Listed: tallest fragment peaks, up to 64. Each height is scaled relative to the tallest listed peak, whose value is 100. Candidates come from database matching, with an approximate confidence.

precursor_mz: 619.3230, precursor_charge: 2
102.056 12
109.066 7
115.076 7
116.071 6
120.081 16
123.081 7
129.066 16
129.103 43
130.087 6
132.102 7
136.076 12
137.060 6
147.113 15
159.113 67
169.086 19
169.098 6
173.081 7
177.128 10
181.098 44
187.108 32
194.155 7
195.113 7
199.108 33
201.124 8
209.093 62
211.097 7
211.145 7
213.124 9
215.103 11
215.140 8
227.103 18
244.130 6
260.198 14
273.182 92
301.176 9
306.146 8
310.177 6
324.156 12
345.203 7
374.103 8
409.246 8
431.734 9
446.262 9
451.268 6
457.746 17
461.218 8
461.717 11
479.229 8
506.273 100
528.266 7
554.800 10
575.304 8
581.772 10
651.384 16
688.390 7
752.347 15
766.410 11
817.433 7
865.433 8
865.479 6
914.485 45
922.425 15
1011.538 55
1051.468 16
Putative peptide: EPPPEIEGEIK 99%
Modified residues: none; Molecular formula: C55H88N12O20; Theoretical neutral mass: 1236.6238 Da; Matched intensity: 45%; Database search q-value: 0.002; Protein: Microtubule-associated protein 4 (Map4, P27546); Protein positions: 12-22; Taxon: Mus musculus; Measured neutral mass: 1236.631 Da; Stretches of unproven order: G8-E9
Peak assignments: {"y1": 147.113, "y2": 260.198, "y4": 446.262, "y5": 575.304, "y6": 688.390, "y7": 817.433, "y8": 914.485, "y8++": 457.746, "y9": 1011.538, "y9++": 506.273, "y10++": 554.800, "b2": 227.103, "b3": 324.156, "y1-H2O": 129.103, "y1-NH3": 130.087, "b2-H2O": 209.093, "b3-H2O": 306.146, "a1": 102.056, "a2": 199.108, "PP internal": 195.113}

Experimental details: Source species: Mus musculus. Sample details: material: brain; strain: C57BL/KS; genotype: Lepr db/+; health: lean control; time: age 15 weeks. Proteolytic digestion was not part of the sample preparation. The method of fragmentation was HCD.